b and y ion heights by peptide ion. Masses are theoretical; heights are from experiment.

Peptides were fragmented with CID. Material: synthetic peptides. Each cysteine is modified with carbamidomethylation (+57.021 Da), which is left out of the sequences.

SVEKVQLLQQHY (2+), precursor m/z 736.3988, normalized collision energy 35
<pre>
316.150(7) "b3"
319.140(29) "y2"
401.216(1) "y6(2+)"
444.245(14) "b4"
447.199(8) "y3"
449.274(1) "b8(2+)"
465.246(1) "y7(2+)"
513.303(1) "b9(2+)"
543.314(70) "b5"
575.257(39) "y4"
577.332(4) "b10(2+)"
578.827(55) "y9(2+)"
643.349(70) "y10(2+)"
645.862(88) "b11(2+)"
671.372(32) "b6"
688.341(70) "y5"
692.883(3) "y11(2+)"
784.456(42) "b7"
801.425(73) "y6"
897.540(76) "b8"
929.484(70) "y7"
1025.599(32) "b9"
1028.552(100) "y8"
1153.658(39) "b10"
1156.647(13) "y9"
1285.690(10) "y10"
1290.716(1) "b11"
1384.758(1) "y11"
</pre>

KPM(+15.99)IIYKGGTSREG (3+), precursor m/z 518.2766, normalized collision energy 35
<pre>
181.095(1) "y3(2+)"
187.099(1) "b3(2+)"
205.082(1) "y2"
224.611(1) "y4(2+)"
226.155(2) "b2"
275.135(1) "y5(2+)"
300.183(1) "b5(2+)"
332.156(1) "y7(2+)"
361.183(2) "y3"
373.190(1) "b3"
381.715(1) "b6(2+)"
396.204(9) "y8(2+)"
445.762(3) "b7(2+)"
448.215(9) "y4"
474.273(5) "b8(2+)"
477.736(6) "y9(2+)"
486.274(11) "b4"
502.784(5) "b9(2+)"
534.278(3) "y10(2+)"
549.263(6) "y5"
553.307(1) "b10(2+)"
590.820(6) "y11(2+)"
599.359(13) "b5"
606.284(15) "y6"
663.306(100) "y7"
664.337(37) "y12(2+)"
674.874(1) "b12(2+)"
712.864(65) "y13(2+)"
739.395(1) "b13(2+)"
762.422(32) "b6"
791.401(5) "y8"
890.517(6) "b7"
947.538(1) "b8"
954.464(2) "y9"
1004.560(1) "b9"
1067.548(1) "y10"
1180.632(1) "y11"
</pre>

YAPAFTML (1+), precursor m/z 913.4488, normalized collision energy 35
<pre>
263.142(1) "y2"
332.160(1) "b3"
364.190(1) "y3"
403.198(2) "b4"
511.258(3) "y4"
550.266(12) "b5"
582.296(1) "y5"
651.314(16) "b6"
679.348(100) "y6"
750.385(1) "y7"
782.354(38) "b7"
</pre>

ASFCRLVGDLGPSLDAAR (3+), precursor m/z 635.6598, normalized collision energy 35
<pre>
246.156(2) "y2"
273.156(1) "y5(2+)"
306.145(1) "b3"
316.672(1) "y6(2+)"
317.193(9) "y3"
365.198(67) "y7(2+)"
368.184(1) "b6(2+)"
393.709(28) "y8(2+)"
417.718(7) "b7(2+)"
432.220(24) "y4"
446.229(3) "b8(2+)"
450.251(12) "y9(2+)"
466.175(2) "b4"
503.742(26) "b9(2+)"
507.764(5) "y10(2+)"
536.275(13) "y11(2+)"
545.304(18) "y5"
560.284(63) "b10(2+)"
585.809(6) "y12(2+)"
588.795(100) "b11(2+)"
622.277(4) "b5"
632.336(1) "y6"
642.351(2) "y13(2+)"
680.838(11) "b13(2+)"
720.402(4) "y14(2+)"
729.389(100) "y7"
735.361(4) "b6"
737.380(9) "b14(2+)"
786.410(81) "y8"
794.893(3) "b15(2+)"
800.417(6) "y15(2+)"
830.412(3) "b16(2+)"
834.429(16) "b7"
865.930(4) "b17(2+)"
873.951(9) "y16(2+)"
891.451(3) "b8"
899.495(4) "y9"
917.467(2) "y17(2+)"
1006.477(11) "b9"
1014.521(1) "y10"
1071.543(9) "y11"
1119.562(15) "b10"
1170.611(1) "y12"
1176.583(23) "b11"
1273.636(1) "b12"
</pre>

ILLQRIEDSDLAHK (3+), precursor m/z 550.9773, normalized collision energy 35
<pre>
178.108(1) "y3(2+)"
227.175(6) "b2"
234.650(1) "y4(2+)"
284.172(1) "y2"
292.164(1) "y5(2+)"
312.713(1) "b5(2+)"
335.680(2) "y6(2+)"
340.259(1) "b3"
355.209(1) "y3"
369.255(1) "b6(2+)"
393.193(1) "y7(2+)"
433.777(1) "b7(2+)"
457.714(1) "y8(2+)"
468.293(2) "y4"
468.318(2) "b4"
491.290(1) "b8(2+)"
514.256(1) "y9(2+)"
583.320(1) "y5"
592.307(4) "y10(2+)"
592.320(4) "b10(2+)"
624.419(1) "b5"
648.862(2) "b11(2+)"
656.336(6) "y11(2+)"
670.352(2) "y6"
684.380(1) "b12(2+)"
712.878(100) "y12(2+)"
737.503(1) "b6"
769.420(15) "y13(2+)"
785.379(2) "y7"
866.546(1) "b7"
914.421(1) "y8"
981.573(1) "b8"
1027.505(1) "y9"
1068.605(1) "b9"
1183.607(1) "y10"
1183.632(1) "b10"
1296.716(1) "b11"
1367.753(1) "b12"
</pre>

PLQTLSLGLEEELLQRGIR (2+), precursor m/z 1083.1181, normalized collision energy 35
<pre>
339.203(25) "b3"
345.224(15) "y3"
440.250(15) "b4"
501.326(6) "y4"
553.334(11) "b5"
557.322(7) "y9(2+)"
629.384(12) "y5"
640.366(14) "b6"
678.386(7) "y11(2+)"
706.896(15) "y12(2+)"
742.468(11) "y6"
753.451(13) "b7"
763.438(24) "y13(2+)"
806.954(38) "y14(2+)"
810.472(15) "b8"
855.552(91) "y7"
911.009(6) "b16(2+)"
914.020(27) "y16(2+)"
923.556(12) "b9"
939.520(14) "b17(2+)"
978.050(17) "y17(2+)"
984.595(100) "y8"
1052.599(70) "b10"
1113.637(74) "y9"
1181.641(19) "b11"
1242.680(17) "y10"
1310.684(16) "b12"
1355.764(18) "y11"
1412.786(40) "y12"
1423.768(7) "b13"
1525.870(15) "y13"
1536.852(4) "b14"
1612.902(20) "y14"
1664.911(4) "b15"
1725.986(7) "y15"
1821.012(24) "b16"
1827.033(5) "y16"
1878.033(8) "b17"
1955.092(1) "y17"
1991.117(47) "b18"
</pre>

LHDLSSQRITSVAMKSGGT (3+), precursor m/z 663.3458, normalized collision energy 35
<pre>
225.121(1) "y5(2+)"
234.108(4) "y3"
240.134(1) "b4(2+)"
251.150(14) "b2"
321.140(1) "y4"
326.160(1) "y7(2+)"
327.166(1) "b6(2+)"
366.177(6) "b3"
391.196(1) "b7(2+)"
419.210(2) "y9(2+)"
449.235(4) "y5"
469.246(6) "b8(2+)"
479.261(4) "b4"
525.788(9) "b9(2+)"
526.276(9) "y11(2+)"
566.293(4) "b5"
576.312(9) "b10(2+)"
580.276(7) "y6"
604.327(16) "y12(2+)"
619.828(11) "b11(2+)"
651.313(44) "y7"
653.325(3) "b6"
668.356(1) "y13(2+)"
669.362(3) "b12(2+)"
704.881(8) "b13(2+)"
711.872(4) "y14(2+)"
750.381(4) "y8"
755.388(22) "y15(2+)"
770.401(5) "b14(2+)"
781.384(5) "b7"
811.930(24) "y16(2+)"
834.448(3) "b15(2+)"
837.413(8) "y9"
869.444(100) "y17(2+)"
877.965(2) "b16(2+)"
906.475(1) "b17(2+)"
934.986(7) "b18(2+)"
937.485(3) "b8"
938.461(7) "y10"
1050.569(1) "b9"
1051.545(2) "y11"
1151.617(1) "b10"
1207.646(1) "y12"
1238.649(1) "b11"
1337.717(1) "b12"
1408.754(1) "b13"
1539.795(1) "b14"
</pre>

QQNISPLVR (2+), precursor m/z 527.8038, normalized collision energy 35
<pre>
175.119(2) "y1"
257.124(2) "b2"
274.187(2) "y2"
286.182(1) "y5(2+)"
342.724(1) "y6(2+)"
371.167(1) "b3"
387.271(1) "y3"
399.745(2) "y7(2+)"
463.775(1) "y8(2+)"
484.251(32) "b4"
484.324(32) "y4"
571.283(100) "b5"
571.356(100) "y5"
668.336(1) "b6"
684.440(6) "y6"
781.420(1) "b7"
798.483(10) "y7"
880.489(1) "b8"
926.542(1) "y8"
</pre>

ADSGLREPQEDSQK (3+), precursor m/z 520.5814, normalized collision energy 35
<pre>
147.113(1) "y1"
187.071(10) "b2"
239.119(1) "y4(2+)"
274.103(3) "b3"
275.171(1) "y2"
300.659(1) "b6(2+)"
303.640(1) "y5(2+)"
331.125(1) "b4"
362.203(5) "y3"
365.180(1) "b7(2+)"
367.669(2) "y6(2+)"
413.706(2) "b8(2+)"
416.196(24) "y7(2+)"
444.209(3) "b5"
477.230(6) "y4"
477.736(6) "b9(2+)"
480.717(2) "y8(2+)"
542.257(2) "b10(2+)"
558.768(90) "y9(2+)"
599.770(1) "b11(2+)"
600.310(2) "b6"
606.273(21) "y5"
615.310(25) "y10(2+)"
643.820(40) "y11(2+)"
687.336(100) "y12(2+)"
707.316(2) "b13(2+)"
729.353(3) "b7"
734.332(2) "y6"
744.850(11) "y13(2+)"
826.405(1) "b8"
831.384(4) "y7"
954.464(1) "b9"
960.427(1) "y8"
1198.533(1) "b11"
</pre>